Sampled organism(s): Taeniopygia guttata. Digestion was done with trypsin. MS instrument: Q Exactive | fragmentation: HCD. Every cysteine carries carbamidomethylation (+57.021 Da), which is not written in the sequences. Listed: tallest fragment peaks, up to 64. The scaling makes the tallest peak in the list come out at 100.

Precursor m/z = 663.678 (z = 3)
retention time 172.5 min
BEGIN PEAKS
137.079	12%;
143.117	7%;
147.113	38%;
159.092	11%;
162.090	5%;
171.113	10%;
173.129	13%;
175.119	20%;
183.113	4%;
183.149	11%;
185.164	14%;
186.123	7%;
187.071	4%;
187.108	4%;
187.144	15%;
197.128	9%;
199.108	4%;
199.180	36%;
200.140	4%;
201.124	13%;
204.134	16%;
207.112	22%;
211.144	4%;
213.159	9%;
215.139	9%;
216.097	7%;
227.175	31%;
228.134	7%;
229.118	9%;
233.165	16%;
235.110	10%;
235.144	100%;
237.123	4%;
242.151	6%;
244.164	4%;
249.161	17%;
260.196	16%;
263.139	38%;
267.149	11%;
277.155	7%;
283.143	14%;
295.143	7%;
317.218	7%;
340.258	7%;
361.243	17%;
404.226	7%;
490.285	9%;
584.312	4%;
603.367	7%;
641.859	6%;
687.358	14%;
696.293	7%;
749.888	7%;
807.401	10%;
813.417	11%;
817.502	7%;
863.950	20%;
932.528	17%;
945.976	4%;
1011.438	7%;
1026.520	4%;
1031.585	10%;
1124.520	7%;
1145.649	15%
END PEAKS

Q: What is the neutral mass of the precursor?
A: M = (m/z − 1.00728) × 3 = 1988.012 Da.

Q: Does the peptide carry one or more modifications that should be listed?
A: Negative.

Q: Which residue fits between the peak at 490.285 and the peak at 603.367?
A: Spacing 113.082 -> leucine or isoleucine (L/I), residue mass 113.084.

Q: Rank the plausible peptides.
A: VYIDSEHNVDTLLETLK, probability 99%

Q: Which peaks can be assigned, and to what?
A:
y1: 147.113
a2: 235.144
y2: 260.196
b2: 263.139
y3: 361.243
y4: 490.285
y5: 603.367
y11++: 641.859
y13++: 749.888
y14++: 807.401
y7: 817.502
y15++: 863.950
y8: 932.528
y9: 1031.585
y10: 1145.649

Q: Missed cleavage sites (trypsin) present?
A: Missed sites: 0.